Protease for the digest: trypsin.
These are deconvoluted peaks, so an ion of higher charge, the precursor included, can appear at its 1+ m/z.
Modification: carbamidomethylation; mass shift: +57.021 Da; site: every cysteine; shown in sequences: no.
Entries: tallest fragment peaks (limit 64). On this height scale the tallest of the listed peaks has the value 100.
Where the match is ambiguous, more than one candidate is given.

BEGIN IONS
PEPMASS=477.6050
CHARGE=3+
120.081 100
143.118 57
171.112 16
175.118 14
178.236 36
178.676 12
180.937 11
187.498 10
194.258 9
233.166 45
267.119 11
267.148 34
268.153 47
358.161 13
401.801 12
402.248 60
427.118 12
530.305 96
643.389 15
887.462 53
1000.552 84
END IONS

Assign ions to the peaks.
y1 at 175.12; y3 at 402.25; y4 at 530.31; y5 at 643.39; y7 at 887.46; y8 at 1000.55; b2 at 171.11; a2 at 143.12; internal IDE at 358.16; F immonium at 120.08

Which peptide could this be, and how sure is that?
GLFIIDELQNLR
Reliability: very strong
Next best: none in contention

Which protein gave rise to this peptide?
thioredoxin-dependent peroxiredoxin (LOC113493007, A0A7E5VE60, Trichoplusia ni), residues 195 to 206.

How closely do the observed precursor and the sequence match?
Calculated m/z: 477.6049; error: +0.2 ppm.